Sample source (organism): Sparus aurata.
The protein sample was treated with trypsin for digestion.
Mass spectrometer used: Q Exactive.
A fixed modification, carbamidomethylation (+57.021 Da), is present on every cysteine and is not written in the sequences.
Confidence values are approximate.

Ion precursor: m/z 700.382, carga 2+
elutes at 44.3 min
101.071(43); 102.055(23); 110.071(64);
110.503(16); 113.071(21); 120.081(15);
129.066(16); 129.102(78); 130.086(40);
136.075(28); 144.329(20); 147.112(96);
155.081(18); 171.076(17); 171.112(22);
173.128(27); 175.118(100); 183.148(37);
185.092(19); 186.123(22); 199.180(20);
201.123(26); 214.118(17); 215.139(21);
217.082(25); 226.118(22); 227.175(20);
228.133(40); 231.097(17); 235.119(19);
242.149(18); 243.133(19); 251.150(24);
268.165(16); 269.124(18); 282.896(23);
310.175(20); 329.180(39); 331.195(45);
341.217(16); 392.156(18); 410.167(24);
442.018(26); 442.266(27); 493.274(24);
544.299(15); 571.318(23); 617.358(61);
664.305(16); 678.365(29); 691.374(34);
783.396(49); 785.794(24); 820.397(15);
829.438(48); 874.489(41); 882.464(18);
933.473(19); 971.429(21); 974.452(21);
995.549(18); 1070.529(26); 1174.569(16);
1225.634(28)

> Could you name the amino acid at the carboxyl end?
Arginine, R.

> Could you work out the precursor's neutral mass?
Take the m/z, subtract 1.00728, multiply what remains by 2, and you get 1398.749 Da.

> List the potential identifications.
ATLERPDVITER - near certain, 99%

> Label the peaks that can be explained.
102.055 = imm E, 155.081 = b(2)-H2O, 175.118 = y(1), 268.165 = b(3)-H2O, 493.274 = y(8)^2, 571.318 = b(5), 617.358 = y(5), 691.374 = p-H2O^2, 783.396 = b(7), 829.438 = y(7), 882.464 = b(8), 995.549 = b(9), 1225.634 = b(11)

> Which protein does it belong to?
X-ray repair cross-complementing protein 5 (XRCC5, A0A671Z2U5), residues 514 to 525.